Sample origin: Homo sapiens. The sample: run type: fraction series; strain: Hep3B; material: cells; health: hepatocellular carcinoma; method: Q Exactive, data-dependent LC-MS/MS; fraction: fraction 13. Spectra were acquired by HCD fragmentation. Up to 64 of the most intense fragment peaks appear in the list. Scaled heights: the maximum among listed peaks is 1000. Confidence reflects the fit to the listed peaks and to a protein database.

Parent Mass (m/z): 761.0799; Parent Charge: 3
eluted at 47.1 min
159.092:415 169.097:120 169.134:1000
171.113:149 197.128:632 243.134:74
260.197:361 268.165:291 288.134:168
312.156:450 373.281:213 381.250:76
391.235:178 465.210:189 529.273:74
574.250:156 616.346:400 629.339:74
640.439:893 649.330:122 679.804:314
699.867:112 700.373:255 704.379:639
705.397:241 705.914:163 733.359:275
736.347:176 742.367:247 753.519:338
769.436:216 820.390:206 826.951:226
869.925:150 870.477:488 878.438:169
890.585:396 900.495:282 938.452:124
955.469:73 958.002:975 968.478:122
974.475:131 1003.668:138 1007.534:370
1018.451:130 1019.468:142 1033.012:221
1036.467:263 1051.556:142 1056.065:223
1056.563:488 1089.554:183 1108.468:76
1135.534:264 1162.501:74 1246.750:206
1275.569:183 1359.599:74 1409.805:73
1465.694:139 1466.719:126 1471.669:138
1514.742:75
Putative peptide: GLPVDFDQYNELHLPAVILK 0.99
Formula: C107H165N25O30
Calculated monoisotopic mass: 2280.2154 Da
Error: +1.1 ppm
Organism: Homo sapiens
Marked peaks: [(958.002, "y16(2+)"), (640.439, "y6"), (704.379, "y18(3+)"), (312.156, "internal PVD"), (890.585, "y8"), (1007.534, "y17(2+)"), (260.197, "y2"), (753.519, "y7"), (268.165, "b3"), (900.495, "y15(2+)"), (826.951, "y14(2+)"), (1056.065, "y18(2+)"), (769.436, "y13(2+)"), (373.281, "y3"), (1246.750, "y11"), (574.250, "internal PVDFD"), (869.925, "b15(2+)"), (171.113, "b2"), (1003.668, "y9"), (1018.451, "b9-17"), (381.250, "internal LPAV"), (629.339, "b6"), (1409.805, "y12")]
Looks chimeric with: GTFNDGFQIEVQGHTDELWGLATHPFK/4 at m/z 761.87, with y3 391.235, y6 700.373, y8 870.477, y9 1056.563